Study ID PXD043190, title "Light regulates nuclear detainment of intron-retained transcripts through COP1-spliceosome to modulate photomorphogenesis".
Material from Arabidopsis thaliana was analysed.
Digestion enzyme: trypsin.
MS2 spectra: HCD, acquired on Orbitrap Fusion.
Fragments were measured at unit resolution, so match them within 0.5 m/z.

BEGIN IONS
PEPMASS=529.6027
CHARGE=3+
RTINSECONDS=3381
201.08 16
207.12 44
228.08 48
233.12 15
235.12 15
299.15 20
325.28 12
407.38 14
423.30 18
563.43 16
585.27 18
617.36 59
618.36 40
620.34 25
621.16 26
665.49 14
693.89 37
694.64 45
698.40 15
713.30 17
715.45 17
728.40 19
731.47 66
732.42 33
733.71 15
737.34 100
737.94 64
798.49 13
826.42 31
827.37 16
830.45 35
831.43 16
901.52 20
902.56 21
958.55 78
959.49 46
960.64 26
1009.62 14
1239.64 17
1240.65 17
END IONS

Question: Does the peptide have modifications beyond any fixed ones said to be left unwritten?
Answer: Negative.

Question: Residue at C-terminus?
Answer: Lysine [K].

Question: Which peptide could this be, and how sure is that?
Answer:
1) ISFDDTDKLEYLK [secure, 99%]

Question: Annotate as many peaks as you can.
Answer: 201.08 (b2), 423.30 (y3), 620.34 (y10++), 665.49 (y5), 693.89 (y11++), 728.40 (y12-H2O++), 737.34 (y12++), 1009.62 (y8), 1239.64 (y10)

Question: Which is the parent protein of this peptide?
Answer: Cytochrome P450 71B26 (CYP71B26, Q9LTL0), residues 341 to 353; number of other genes with the same peptide: 8.

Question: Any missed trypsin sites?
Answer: 1, on the C-terminal side of K8.

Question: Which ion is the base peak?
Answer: m/z 737.34 is assigned as y12++, that is, the last 12 residues (SFDDTDKLEYLK), charge 2+.